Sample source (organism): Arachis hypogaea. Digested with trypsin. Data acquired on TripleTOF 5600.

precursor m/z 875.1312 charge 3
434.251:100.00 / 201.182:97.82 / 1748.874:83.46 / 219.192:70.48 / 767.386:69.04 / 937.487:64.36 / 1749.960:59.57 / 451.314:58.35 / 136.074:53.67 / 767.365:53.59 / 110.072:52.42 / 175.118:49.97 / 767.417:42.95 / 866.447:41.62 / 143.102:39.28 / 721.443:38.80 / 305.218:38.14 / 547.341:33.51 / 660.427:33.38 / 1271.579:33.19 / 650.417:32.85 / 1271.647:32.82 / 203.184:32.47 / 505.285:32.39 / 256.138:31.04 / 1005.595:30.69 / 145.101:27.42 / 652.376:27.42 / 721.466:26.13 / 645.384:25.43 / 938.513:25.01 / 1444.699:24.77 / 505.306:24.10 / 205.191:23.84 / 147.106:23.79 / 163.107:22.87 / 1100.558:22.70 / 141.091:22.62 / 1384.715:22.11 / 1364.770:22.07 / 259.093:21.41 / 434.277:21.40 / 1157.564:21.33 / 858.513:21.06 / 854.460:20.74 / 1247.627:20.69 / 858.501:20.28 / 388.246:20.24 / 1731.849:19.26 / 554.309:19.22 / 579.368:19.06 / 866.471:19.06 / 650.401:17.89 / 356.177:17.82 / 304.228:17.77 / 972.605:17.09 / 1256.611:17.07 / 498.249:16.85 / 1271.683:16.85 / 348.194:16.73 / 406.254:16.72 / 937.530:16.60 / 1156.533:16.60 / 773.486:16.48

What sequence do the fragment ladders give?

In neutral form, the 3+ precursor at m/z 875.1312 has a mass of 2622.372 Da.

y series, read from the C-terminus, beginning at water plus a proton (19.018):
y1 451.314: +432.296 = K(+304.21)
y2 579.368: +128.054 = Q
y3 650.417: +71.049 = A
y4 721.443: +71.026 = A
y5 858.513: +137.070 = H
y6 1005.595: +147.082 = F
From the last y ion to the whole peptide (MH+): 1617.78 = a stretch that the mass alone does not identify

b ladder as read from the N-terminus, with a proton (1.007) as the base:
b1 434.251: +433.244 = E with the terminal +304.21
b2 505.285: +71.034 = A
b4 767.386: +262.101 = a mass that would fit D + F
b5 866.447: +99.061 = V
b6 937.487: +71.040 = A
b7 1100.558: +163.071 = Y
b8 1157.564: +57.006 = G

Joining the ladders at b 1157.564 and y 1005.595: 461.23 = a stretch that the mass alone does not identify

So far the sequence reads (+304.21)-EA{262.101}VAYG{461.23}FHAAQK(+304.21), with masses in place of the unread parts.

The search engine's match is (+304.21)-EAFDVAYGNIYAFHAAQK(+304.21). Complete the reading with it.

FD weighs 262.095, for the gap of 262.101.
NIYA weighs 461.227, for the gap of 461.23.
Whole peptide: calculated 2622.369 Da, measured 2622.372.

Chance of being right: 99%
Ions assigned: 110.072 immonium H, 136.074 immonium Y, 406.254 a1, 434.251 b1, 451.314 y1, 505.285 b2, 579.368 y2, 650.417 y3, 721.443 y4, 767.386 b4, 858.513 y5, 866.447 b5, 937.487 b6, 1005.595 y6, 1100.558 b7, 1157.564 b8, 1384.715 b10, 1748.874 b13-17